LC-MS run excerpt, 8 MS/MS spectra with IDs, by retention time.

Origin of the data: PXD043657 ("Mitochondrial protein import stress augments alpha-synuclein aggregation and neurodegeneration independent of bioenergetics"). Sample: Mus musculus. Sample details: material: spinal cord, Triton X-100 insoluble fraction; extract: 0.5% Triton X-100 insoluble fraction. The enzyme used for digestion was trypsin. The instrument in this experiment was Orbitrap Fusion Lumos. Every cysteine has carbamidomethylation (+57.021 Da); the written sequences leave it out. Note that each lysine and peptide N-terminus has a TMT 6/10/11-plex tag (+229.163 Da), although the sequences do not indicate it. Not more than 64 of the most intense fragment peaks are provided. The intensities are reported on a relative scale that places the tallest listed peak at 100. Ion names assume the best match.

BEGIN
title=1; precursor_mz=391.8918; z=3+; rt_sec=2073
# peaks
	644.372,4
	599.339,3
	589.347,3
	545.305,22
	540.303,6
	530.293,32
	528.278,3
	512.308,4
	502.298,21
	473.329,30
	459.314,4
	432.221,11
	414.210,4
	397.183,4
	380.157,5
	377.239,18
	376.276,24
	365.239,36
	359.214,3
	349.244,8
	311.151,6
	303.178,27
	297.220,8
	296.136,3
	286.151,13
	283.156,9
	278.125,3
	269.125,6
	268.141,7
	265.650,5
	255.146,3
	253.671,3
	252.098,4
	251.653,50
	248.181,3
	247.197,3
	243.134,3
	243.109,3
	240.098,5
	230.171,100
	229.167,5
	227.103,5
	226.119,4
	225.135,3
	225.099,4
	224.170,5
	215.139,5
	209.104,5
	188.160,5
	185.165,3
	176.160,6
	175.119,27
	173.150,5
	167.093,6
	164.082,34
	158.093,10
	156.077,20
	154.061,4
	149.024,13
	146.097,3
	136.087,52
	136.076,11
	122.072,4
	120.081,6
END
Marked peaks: 175.119 is y1+ +R; 303.178 is y2+ +Q; 432.221 is y3+ +E; 545.305 is y4+ +L; 644.372 is y5+ +V; 530.293 is b2+ +YH; 265.650 is b2++; 158.093 is y1-NH3+; 286.151 is y2-NH3+; 414.210 is y3-H2O+; 528.278 is y4-NH3+; 365.239 is a1+; 502.298 is a2+; 136.076 is imm(Y); 230.171 is whole tag
Potential peptides: {"YHVLEQR": 0.98}
Modified residues: only the fixed ones; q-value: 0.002; Precursor neutral mass: 1172.654 Da

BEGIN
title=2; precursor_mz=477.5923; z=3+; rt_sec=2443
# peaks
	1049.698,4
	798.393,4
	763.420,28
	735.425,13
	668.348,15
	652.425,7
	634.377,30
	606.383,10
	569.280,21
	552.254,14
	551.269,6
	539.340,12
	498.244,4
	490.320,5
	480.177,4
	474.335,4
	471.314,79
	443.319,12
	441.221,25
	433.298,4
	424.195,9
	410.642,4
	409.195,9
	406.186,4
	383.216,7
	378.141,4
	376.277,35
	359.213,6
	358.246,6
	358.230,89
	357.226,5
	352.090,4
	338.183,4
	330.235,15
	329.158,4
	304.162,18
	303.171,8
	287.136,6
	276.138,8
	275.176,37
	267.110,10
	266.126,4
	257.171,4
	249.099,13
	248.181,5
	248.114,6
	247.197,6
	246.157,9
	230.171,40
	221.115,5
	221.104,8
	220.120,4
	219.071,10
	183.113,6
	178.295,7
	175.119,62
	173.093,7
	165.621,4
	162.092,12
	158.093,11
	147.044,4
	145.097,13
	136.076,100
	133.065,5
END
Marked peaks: 175.119 is y1+ +R; 304.162 is y2+ +E; 441.221 is y3+ +H; 221.115 is y3++; 569.280 is y4+ +Q; 668.348 is y5+ +V; 358.230 is b1+ +Q; 471.314 is b2+ +L; 634.377 is b3+ +Y; 763.420 is b4+ +E; 158.093 is y1-NH3+; 287.136 is y2-NH3+; 424.195 is y3-NH3+; 551.269 is y4-H2O+; 552.254 is y4-NH3+; 276.138 is y4-H2O++; 330.235 is a1+; 443.319 is a2+; 606.383 is a3+; 735.425 is a4+; 249.099 is HE-H2O internal; 266.126 is QH internal; 267.110 is HE internal; 136.076 is imm(Y); 230.171 is whole tag
Potential peptides: {"QLYEVQHER": 0.99}
Modified residues: only the fixed ones; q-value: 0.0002; Precursor neutral mass: 1429.755 Da

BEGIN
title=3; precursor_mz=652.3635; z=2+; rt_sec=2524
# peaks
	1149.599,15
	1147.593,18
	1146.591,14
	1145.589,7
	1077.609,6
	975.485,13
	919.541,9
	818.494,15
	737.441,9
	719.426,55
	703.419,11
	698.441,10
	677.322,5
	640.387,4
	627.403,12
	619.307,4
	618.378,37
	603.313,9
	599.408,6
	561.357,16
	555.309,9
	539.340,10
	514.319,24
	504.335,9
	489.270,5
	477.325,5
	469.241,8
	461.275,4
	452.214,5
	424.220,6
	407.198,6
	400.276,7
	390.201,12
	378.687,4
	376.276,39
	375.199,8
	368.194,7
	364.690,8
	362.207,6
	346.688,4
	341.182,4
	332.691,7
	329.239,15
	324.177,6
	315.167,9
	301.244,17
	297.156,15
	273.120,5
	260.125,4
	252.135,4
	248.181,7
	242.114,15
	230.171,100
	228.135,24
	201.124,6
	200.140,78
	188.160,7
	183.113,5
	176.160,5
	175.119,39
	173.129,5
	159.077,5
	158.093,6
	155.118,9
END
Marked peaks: 175.119 is y1+ +R; 677.322 is y6+; 975.485 is y9+ +ANI; 329.239 is b1+ +V; 400.276 is b2+ +A; 514.319 is b3+ +N; 627.403 is b4+ +I; 698.441 is b5+ +A; 158.093 is y1-NH3+; 273.120 is y2-NH3+; 301.244 is a1+; 599.408 is a4+; 230.171 is whole tag
Potential peptides: {"VANIASTQDR": 0.99}
Modified residues: only the fixed ones; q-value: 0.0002; Precursor neutral mass: 1302.712 Da

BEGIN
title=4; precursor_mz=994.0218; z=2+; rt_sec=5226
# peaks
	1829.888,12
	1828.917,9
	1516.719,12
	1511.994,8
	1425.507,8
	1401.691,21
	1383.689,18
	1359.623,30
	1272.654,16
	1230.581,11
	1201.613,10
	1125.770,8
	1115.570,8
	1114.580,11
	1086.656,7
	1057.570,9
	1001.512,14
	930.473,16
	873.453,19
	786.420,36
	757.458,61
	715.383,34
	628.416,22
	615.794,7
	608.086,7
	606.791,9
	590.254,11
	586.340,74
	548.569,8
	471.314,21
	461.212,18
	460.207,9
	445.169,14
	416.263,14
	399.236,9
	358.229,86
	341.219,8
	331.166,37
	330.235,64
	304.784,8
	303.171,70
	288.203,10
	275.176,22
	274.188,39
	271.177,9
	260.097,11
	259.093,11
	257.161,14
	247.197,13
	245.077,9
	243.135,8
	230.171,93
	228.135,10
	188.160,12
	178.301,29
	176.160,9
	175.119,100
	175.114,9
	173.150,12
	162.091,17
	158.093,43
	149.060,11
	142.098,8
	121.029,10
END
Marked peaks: 175.119 is y1+ +R; 288.203 is y2+ +L; 416.263 is y3+ +Q; 628.416 is y5+ +IV; 757.458 is y6+ +E; 1057.570 is y9+ +AND; 1114.580 is y10+ +G; 1201.613 is y11+ +S; 1272.654 is y12+ +A; 1401.691 is y13+ +E; 1516.719 is y14+ +D; 358.229 is b1+ +Q; 471.314 is b2+ +L; 586.340 is b3+ +D; 715.383 is b4+ +E; 786.420 is b5+ +A; 873.453 is b6+ +S; 930.473 is b7+ +G; 1001.512 is b8+ +A; 1230.581 is b10+ +ND; 1359.623 is b11+ +E; 158.093 is y1-NH3+; 271.177 is y2-NH3+; 399.236 is y3-NH3+; 1383.689 is y13-H2O+; 330.235 is a1+; 228.135 is VQ internal; 243.135 is EI internal; 245.077 is DE internal; 341.219 is IVQ internal; 230.171 is whole tag
Potential peptides: {"QLDEASGANDEIVQLR": 0.99}
Modified residues: only the fixed ones; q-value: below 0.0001; Precursor neutral mass: 1986.029 Da

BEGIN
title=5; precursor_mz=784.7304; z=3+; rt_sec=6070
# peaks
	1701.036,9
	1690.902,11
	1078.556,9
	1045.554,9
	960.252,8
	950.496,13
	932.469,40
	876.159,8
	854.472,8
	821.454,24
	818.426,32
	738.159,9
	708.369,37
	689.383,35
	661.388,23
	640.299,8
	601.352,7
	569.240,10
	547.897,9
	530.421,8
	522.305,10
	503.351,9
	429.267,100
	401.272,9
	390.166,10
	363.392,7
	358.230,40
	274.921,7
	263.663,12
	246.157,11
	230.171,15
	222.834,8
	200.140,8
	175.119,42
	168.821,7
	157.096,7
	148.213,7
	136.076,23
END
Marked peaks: 175.119 is y1+ +R; 246.157 is y2+ +A; 522.305 is y4+ +YL; 708.369 is y6+ +GE; 821.454 is y7+ +L; 950.496 is y8+ +E; 1078.556 is y9+ +Q; 358.230 is b1+ +Q; 429.267 is b2+ +A; 689.383 is b4+ +PY; 818.426 is b5+ +E; 932.469 is b6+ +N; 1045.554 is b7+ +L; 401.272 is a2+; 661.388 is a4+; 390.166 is PYE internal; 136.076 is imm(Y); 230.171 is whole tag
Potential peptides: {"QAPYENLNDQELGEYLAR": 0.99}
Modified residues: only the fixed ones; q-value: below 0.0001; Precursor neutral mass: 2351.169 Da

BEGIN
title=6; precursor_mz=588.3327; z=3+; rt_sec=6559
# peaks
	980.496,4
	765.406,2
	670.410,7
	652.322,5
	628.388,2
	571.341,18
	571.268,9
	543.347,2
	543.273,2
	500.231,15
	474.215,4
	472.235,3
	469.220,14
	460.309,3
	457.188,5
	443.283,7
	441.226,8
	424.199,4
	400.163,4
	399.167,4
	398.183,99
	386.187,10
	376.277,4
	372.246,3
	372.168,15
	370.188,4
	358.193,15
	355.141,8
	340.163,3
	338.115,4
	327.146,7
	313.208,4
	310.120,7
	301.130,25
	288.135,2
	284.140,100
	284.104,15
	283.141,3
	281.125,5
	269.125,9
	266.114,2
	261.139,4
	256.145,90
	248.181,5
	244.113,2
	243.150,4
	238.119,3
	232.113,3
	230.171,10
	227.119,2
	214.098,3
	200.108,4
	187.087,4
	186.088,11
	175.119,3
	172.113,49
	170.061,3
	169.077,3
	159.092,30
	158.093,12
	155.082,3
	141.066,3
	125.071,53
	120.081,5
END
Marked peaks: 175.119 is y1+ +R; 652.322 is y4+ +WQY; 765.406 is y5+ +L; 980.496 is y7+ +NT; 372.246 is b2+ +AA; 443.283 is b3+ +A; 571.341 is b4+ +Q; 670.410 is b5+ +V; 158.093 is y1-NH3+; 543.347 is a4+; 159.092 is imm(W); 230.171 is whole tag
Potential peptides: {"AAAQVLNTLWQYR": 0.90}
Modified residues: only the fixed ones; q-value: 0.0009; Precursor neutral mass: 1761.976 Da

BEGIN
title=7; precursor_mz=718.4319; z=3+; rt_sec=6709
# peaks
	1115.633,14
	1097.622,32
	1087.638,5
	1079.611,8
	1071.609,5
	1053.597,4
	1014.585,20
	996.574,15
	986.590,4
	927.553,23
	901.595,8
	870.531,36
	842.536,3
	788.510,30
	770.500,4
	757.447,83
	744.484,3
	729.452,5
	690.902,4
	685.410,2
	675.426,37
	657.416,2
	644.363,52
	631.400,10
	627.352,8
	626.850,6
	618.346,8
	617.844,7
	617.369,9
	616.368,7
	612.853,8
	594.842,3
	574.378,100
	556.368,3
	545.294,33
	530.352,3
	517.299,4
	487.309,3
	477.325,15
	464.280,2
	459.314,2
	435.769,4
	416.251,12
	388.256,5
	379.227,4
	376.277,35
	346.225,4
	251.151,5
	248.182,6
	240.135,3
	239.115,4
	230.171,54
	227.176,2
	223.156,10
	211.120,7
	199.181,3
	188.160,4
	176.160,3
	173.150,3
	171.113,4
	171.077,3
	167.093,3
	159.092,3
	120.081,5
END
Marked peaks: 376.277 is y1+ +K; 477.325 is y2+ +T; 574.378 is y3+ +P; 675.426 is y4+ +T; 788.510 is y5+ +L; 901.595 is y6+ +I; 416.251 is b1+ +W; 545.294 is b2+ +E; 644.363 is b3+ +V; 757.447 is b4+ +L; 870.531 is b5+ +I; 927.553 is b6+ +G; 1014.585 is b7+ +S; 1115.633 is b8+ +T; 626.850 is b9++ +H; 459.314 is y2-H2O+; 556.368 is y3-H2O+; 657.416 is y4-H2O+; 770.500 is y5-H2O+; 996.574 is b7-H2O+; 1097.622 is b8-H2O+; 617.844 is b9-H2O++; 388.256 is a1+; 517.299 is a2+; 616.368 is a3+; 729.452 is a4+; 842.536 is a5+; 986.590 is a7+; 1087.638 is a8+; 171.113 is IG internal; 199.181 is LI-CO internal; 211.120 is TH-CO internal; 223.156 is HI-CO internal; 227.176 is LI internal; 239.115 is TH internal; 251.151 is HI internal; 159.092 is imm(W); 230.171 is whole tag; 618.346 is b9-H2O++ isotope; 627.352 is b9++ isotope
Potential peptides: {"WEVLIGSTHILTPTK": 0.99}
Modified residues: only the fixed ones; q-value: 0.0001; Precursor neutral mass: 2152.274 Da

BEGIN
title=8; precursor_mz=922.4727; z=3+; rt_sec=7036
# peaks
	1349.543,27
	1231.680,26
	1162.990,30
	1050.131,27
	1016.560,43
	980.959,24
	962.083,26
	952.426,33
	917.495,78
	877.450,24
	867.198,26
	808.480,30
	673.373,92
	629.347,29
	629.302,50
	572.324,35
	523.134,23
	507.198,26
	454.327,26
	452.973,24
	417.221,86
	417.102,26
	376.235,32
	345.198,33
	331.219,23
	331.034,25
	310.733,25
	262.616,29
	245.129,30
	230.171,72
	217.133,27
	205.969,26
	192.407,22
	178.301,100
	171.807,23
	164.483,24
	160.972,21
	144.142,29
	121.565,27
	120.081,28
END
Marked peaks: 417.221 is y4+; 629.302 is y6+ +PD; 952.426 is y9+ +GHE; 345.198 is b1+ +D; 572.324 is b3+ +VQ; 673.373 is b4+ +T; 917.495 is b6+ +PF; 1016.560 is b7+ +V; 120.081 is imm(F); 230.171 is whole tag
Potential peptides: {"DVQTPFVVELEVLDGHEPDGGQR": 0.90}
Modified residues: only the fixed ones; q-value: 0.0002; Precursor neutral mass: 2764.396 Da